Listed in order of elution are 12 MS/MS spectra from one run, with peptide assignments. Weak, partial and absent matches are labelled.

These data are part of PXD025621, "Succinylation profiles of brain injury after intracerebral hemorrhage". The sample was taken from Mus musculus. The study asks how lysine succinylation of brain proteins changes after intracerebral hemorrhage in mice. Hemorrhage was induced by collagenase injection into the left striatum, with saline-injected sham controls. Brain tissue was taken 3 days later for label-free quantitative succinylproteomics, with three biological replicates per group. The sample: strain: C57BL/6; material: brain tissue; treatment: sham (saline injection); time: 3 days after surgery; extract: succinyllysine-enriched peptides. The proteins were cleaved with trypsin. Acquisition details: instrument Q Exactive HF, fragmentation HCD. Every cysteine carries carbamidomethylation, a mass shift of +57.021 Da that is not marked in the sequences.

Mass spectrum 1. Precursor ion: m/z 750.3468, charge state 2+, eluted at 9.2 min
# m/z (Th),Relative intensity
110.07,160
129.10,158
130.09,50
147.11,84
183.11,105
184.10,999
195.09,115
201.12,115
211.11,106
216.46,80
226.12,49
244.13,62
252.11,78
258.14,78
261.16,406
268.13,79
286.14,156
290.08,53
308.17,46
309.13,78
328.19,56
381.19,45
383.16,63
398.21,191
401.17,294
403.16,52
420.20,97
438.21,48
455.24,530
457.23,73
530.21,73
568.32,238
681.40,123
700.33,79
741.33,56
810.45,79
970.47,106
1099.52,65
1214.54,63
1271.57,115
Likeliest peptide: K(succ)GDECELLGHNK
Confidence: very high, 99%
Matched peaks: 147.11 [y1], 261.16 [y2], 398.21 [y3], 455.24 [y4], 568.32 [y5], 681.40 [y6], 810.45 [y7], 970.47 [y8], 1099.52 [y9], 1214.54 [y10], 1271.57 [y11], 286.14 [b2], 401.17 [b3], 530.21 [b4], 129.10 [y1-H2O], 130.09 [y1-NH3], 244.13 [y2-NH3], 381.19 [y3-NH3], 438.21 [y4-NH3], 268.13 [b2-H2O], 383.16 [b3-H2O], 201.12 [a1], 258.14 [a2], 741.33 [precursor-H2O++], 195.09 [internal GH], 252.11 [internal HN], 290.08 [internal EC], 308.17 [internal LGH], 309.13 [internal GHN], 403.16 [internal CEL], 110.07 [H immonium]

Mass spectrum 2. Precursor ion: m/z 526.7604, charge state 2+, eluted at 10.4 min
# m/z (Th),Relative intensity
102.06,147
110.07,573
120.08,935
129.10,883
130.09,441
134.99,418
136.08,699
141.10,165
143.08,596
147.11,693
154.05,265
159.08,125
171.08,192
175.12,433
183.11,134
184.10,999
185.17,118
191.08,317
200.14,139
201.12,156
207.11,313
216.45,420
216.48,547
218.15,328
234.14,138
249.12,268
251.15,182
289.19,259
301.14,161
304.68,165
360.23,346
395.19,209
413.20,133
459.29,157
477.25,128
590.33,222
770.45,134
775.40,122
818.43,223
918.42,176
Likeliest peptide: SM(ox)K(succ)MVAAAK
Confidence: very high, 98%
Matched peaks: 147.11 [y1], 218.15 [y2], 289.19 [y3], 360.23 [y4], 459.29 [y5], 590.33 [y6], 129.10 [y1-H2O], 130.09 [y1-NH3], 200.14 [y2-H2O], 201.12 [y2-NH3], 171.08 [b2-CH4SO]

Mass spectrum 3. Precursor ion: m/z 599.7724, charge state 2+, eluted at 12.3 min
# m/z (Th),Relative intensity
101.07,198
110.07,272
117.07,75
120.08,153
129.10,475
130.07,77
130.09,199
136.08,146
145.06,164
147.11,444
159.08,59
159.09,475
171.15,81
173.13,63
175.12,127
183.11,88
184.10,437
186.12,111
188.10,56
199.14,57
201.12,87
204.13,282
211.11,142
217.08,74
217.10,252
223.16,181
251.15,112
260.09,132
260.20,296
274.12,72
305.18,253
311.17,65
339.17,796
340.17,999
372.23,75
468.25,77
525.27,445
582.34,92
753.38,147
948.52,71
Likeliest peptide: SGDWK(succ)GYTGK
Confidence: very high, 99%
Matched peaks: 147.11 [y1], 204.13 [y2], 305.18 [y3], 468.25 [y4], 525.27 [y5], 753.38 [y6], 145.06 [b2], 260.09 [b3], 129.10 [y1-H2O], 130.09 [y1-NH3], 186.12 [y2-H2O], 117.07 [a2], 136.08 [Y immonium], 159.09 [W immonium]

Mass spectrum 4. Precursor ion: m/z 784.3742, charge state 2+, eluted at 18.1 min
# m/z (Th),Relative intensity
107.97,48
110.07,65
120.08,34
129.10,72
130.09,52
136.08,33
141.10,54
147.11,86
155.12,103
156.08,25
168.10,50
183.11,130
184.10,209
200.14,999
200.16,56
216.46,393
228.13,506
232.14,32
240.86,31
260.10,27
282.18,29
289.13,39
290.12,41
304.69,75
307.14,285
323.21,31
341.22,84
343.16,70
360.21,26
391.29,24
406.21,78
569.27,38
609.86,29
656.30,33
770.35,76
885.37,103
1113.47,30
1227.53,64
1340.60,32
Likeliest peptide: NIINK(succ)DGGSYVCK
Confidence: very high, 99%
Matched peaks: 147.11 [y1], 307.14 [y2], 406.21 [y3], 569.27 [y4], 656.30 [y5], 770.35 [y7], 885.37 [y8], 1113.47 [y9], 1227.53 [y10], 1340.60 [y11], 228.13 [b2], 341.22 [b3], 129.10 [y1-H2O], 130.09 [y1-NH3], 289.13 [y2-H2O], 290.12 [y2-NH3], 323.21 [b3-H2O], 200.14 [a2], 260.10 [internal VC], 343.16 [internal NK(succ)], 136.08 [Y immonium]

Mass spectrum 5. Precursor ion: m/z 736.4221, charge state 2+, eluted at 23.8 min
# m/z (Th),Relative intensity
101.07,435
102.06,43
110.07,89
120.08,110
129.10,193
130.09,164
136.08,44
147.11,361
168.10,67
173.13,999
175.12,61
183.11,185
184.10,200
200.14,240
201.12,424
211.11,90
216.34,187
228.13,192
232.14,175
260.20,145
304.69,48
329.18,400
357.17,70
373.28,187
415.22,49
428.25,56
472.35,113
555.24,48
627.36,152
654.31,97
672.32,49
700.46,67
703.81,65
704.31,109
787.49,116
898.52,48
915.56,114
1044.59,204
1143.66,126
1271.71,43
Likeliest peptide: TVQVEQSK(succ)VLIK
Confidence: very high, 99%
Matched peaks: 147.11 [y1], 260.20 [y2], 373.28 [y3], 472.35 [y4], 700.46 [y5], 787.49 [y6], 915.56 [y7], 1044.59 [y8], 1143.66 [y9], 1271.71 [y10], 201.12 [b2], 329.18 [b3], 428.25 [b4], 129.10 [y1-H2O], 130.09 [y1-NH3], 898.52 [y7-NH3], 627.36 [y10-H2O++], 183.11 [b2-H2O], 173.13 [a2], 200.14 [internal VQ-CO], 228.13 [internal VQ], 357.17 [internal QVE], 415.22 [internal SK(succ)V], 101.07 [Q immonium], 102.06 [E immonium]

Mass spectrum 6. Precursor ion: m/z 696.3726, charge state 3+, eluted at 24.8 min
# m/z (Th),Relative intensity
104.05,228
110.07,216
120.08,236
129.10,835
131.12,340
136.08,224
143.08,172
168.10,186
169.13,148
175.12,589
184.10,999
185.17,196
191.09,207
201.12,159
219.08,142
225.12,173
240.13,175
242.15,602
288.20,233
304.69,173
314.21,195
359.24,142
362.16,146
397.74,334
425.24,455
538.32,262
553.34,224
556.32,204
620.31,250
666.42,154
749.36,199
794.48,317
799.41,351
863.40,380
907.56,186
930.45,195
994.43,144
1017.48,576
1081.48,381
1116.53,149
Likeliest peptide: LQKPVK(succ)IVSMNENM(ox)ALR
Confidence: high, 95%
Matched peaks: 175.12 [y1], 288.20 [y2], 359.24 [y3], 620.31 [y5], 749.36 [y6], 863.40 [y7], 994.43 [y8], 1081.48 [y9], 242.15 [b2], 794.48 [b6], 397.74 [b6++], 907.56 [b7], 556.32 [y5-CH4SO], 799.41 [y7-CH4SO], 930.45 [y8-CH4SO], 1017.48 [y9-CH4SO], 225.12 [b2-NH3], 538.32 [b9-H2O++], 425.24 [internal PVK(succ)], 553.34 [internal KPVK(succ)], 104.05 [M immonium]

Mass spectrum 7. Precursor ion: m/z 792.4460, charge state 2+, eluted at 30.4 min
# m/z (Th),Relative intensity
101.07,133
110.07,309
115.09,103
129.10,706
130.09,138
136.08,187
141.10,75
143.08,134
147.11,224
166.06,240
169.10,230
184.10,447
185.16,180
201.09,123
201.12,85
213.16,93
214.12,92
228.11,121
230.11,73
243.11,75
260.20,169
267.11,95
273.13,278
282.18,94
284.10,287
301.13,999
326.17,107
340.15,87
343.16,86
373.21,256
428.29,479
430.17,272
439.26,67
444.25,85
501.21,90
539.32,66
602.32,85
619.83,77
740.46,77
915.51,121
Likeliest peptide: VLEK(succ)VTLVSAAPEK
Confidence: high, 90%
Matched peaks: 147.11 [y1], 373.21 [y3], 444.25 [y4], 602.32 [y6], 915.51 [y9], 213.16 [b2], 129.10 [y1-H2O], 130.09 [y1-NH3], 185.16 [a2]

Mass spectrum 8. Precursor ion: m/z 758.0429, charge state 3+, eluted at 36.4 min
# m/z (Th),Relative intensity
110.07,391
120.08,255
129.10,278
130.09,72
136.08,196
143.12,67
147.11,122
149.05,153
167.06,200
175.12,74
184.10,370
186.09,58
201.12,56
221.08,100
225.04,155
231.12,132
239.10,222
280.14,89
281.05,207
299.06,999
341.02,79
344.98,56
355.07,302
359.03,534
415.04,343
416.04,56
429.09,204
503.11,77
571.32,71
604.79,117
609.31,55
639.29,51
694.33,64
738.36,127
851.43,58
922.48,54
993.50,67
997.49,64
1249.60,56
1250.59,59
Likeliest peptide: AAHLMDVAGNK(succ)AAALEM(ox)AMIK
Confidence: low, 60%
Other candidates: AAHLMDVAGNK(succ)AAALEMAM(ox)IK - very low, 30%
Matched peaks, taking the likeliest candidate: 147.11 [y1], 609.31 [y5], 851.43 [y7], 922.48 [y8], 993.50 [y9], 280.14 [b3], 639.29 [b6], 738.36 [b7], 604.79 [b11++], 129.10 [y1-H2O], 130.09 [y1-NH3], 110.07 [H immonium]

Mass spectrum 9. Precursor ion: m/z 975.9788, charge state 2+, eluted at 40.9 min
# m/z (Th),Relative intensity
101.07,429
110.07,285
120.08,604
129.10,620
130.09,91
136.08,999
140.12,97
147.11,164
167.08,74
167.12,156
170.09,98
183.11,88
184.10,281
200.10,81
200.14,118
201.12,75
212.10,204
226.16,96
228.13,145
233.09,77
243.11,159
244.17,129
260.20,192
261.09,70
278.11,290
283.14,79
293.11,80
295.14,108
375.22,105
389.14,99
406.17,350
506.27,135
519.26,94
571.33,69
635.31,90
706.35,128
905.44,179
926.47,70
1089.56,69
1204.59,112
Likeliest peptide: YNQLK(succ)DAIAQAEMDLK
Confidence: very high, 99%
Matched peaks: 147.11 [y1], 260.20 [y2], 375.22 [y3], 506.27 [y4], 635.31 [y5], 706.35 [y6], 905.44 [y8], 1089.56 [y10], 1204.59 [y11], 278.11 [b2], 406.17 [b3], 519.26 [b4], 129.10 [y1-H2O], 130.09 [y1-NH3], 261.09 [b2-NH3], 389.14 [b3-NH3], 200.10 [internal AQ], 243.11 [internal NQ], 101.07 [Q immonium], 136.08 [Y immonium]

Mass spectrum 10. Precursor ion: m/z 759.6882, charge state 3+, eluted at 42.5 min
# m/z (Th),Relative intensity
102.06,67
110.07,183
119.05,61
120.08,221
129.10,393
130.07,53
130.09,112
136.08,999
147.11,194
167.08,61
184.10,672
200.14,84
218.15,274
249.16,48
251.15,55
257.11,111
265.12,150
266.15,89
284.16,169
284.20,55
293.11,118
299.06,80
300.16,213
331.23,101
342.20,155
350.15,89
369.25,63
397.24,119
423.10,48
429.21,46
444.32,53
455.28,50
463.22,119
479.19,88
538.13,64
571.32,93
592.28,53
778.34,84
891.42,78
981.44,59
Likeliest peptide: AK(succ)YWELIYEDCM(ox)DLIAK
Confidence: very high, 99%
Matched peaks: 147.11 [y1], 218.15 [y2], 331.23 [y3], 444.32 [y4], 981.44 [y8], 300.16 [b2], 463.22 [b3], 778.34 [b5], 891.42 [b6], 129.10 [y1-H2O], 130.09 [y1-NH3], 200.14 [y2-H2O], 342.20 [internal DLI], 423.10 [internal DCM(ox)], 429.21 [internal WEL], 479.19 [internal YWE], 538.13 [internal DCM(ox)D], 592.28 [internal YWEL], 102.06 [E immonium], 136.08 [Y immonium]

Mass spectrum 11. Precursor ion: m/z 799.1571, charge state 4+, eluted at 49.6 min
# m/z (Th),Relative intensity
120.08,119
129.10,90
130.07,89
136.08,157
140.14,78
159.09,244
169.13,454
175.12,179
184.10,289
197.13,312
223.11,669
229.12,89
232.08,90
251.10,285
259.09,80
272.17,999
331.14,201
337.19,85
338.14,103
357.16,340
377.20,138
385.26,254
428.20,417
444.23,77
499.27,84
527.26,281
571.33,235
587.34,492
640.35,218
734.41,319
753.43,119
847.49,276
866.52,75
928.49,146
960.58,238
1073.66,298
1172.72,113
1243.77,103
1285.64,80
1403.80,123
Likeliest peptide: SYSPELIVHPVLDSSNAVEEVEK(succ)WLPR
Confidence: high, 90%
Matched peaks: 175.12 [y1], 272.17 [y2], 385.26 [y3], 571.33 [y4], 928.49 [y6], 1285.64 [y9], 251.10 [b2], 338.14 [b3], 223.11 [a2], 136.08 [Y immonium], 159.09 [W immonium]

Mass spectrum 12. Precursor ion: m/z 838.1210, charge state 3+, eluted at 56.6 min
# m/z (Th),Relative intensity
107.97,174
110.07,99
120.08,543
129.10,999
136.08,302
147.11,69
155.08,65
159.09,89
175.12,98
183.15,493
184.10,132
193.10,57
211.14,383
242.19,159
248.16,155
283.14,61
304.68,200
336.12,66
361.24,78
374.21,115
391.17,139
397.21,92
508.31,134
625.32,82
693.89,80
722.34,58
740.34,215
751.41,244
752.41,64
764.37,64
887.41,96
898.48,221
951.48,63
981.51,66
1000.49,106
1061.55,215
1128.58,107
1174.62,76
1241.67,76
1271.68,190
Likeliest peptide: LKPGLEK(succ)DFLPLYFGWFLTK
Confidence: high, 95%
Matched peaks: 147.11 [y1], 248.16 [y2], 361.24 [y3], 508.31 [y4], 751.41 [y6], 898.48 [y7], 1061.55 [y8], 1174.62 [y9], 1271.68 [y10], 242.19 [b2], 981.51 [b8], 1128.58 [b9], 1241.67 [b10], 129.10 [y1-H2O], 155.08 [internal PG], 183.15 [internal LP-CO], 211.14 [internal LP], 374.21 [internal PLY], 391.17 [internal FGW], 397.21 [internal PGLE], 625.32 [internal PGLEK(succ)], 740.34 [internal PGLEK(succ)D], 764.37 [internal PLYFGW], 120.08 [F immonium], 136.08 [Y immonium], 159.09 [W immonium]